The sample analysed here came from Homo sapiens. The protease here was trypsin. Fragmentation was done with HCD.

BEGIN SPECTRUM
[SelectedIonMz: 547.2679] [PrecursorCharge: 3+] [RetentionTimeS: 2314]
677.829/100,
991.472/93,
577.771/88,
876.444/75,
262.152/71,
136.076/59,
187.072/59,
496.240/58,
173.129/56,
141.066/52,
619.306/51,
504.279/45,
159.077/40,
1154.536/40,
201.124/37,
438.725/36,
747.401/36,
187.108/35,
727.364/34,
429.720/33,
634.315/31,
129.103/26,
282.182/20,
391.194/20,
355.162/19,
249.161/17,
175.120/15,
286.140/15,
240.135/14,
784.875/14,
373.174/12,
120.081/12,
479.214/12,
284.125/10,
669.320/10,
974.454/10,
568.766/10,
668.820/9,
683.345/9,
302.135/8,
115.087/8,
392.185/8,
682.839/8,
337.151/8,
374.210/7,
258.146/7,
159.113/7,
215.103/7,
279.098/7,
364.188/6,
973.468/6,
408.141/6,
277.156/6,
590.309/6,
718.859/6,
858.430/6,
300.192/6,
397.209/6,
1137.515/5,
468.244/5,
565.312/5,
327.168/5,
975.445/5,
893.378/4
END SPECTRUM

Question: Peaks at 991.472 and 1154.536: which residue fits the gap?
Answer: The separation is 163.064, consistent with tyrosine (Y) at residue mass 163.063.

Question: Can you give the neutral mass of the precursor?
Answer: 1638.782 Da, i.e. (m/z − 1.00728) × 3.

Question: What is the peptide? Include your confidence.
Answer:
* ADVSLYN[+0.9840]EKDIESR	99%

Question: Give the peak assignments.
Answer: y(1) (175.120), y(2) (262.152), y(3) (391.194), y(4) (504.279), y(5) (619.306), y(6) (747.401), y(7) (876.444), y(7)^2 (438.725), y(8) (991.472), y(8)^2 (496.240), y(9) (1154.536), y(9)^2 (577.771), y(10)^2 (634.315), y(11)^2 (677.829), y(12)^2 (727.364), y(13)^2 (784.875), b(2) (187.072), b(3) (286.140), b(4) (373.174), b(10)^2 (568.766), y(7)-18 (858.430), y(7)-18^2 (429.720), y(8)-18 (973.468), y(8)-17 (974.454), y(9)-17 (1137.515), y(11)-18^2 (668.820), y(11)-17^2 (669.320), b(4)-18 (355.162), b(5)-18 (468.244), a(2) (159.077), a(3) (258.146), int VS-28 (159.113), int SL-28 (173.129), int VS (187.108), int SL (201.124), int DV (215.103), int LY-28 (249.161), int LY (277.156), int YN[+0.9840] (279.098), int VSL-18 (282.182), int DVS-18 (284.125), int VSL (300.192), int DVS (302.135), int SLY (364.188), int LYN[+0.9840] (392.185), int YN[+0.9840]E (408.141), int SLYN[+0.9840] (479.214), immonium Y (136.076)

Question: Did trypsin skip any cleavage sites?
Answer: Yes; the enzyme missed 1, after K9.

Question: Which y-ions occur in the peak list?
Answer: y1, y2, y3, y4, y5, y6, y7, y8, y9, y10, y11, y12 and y13.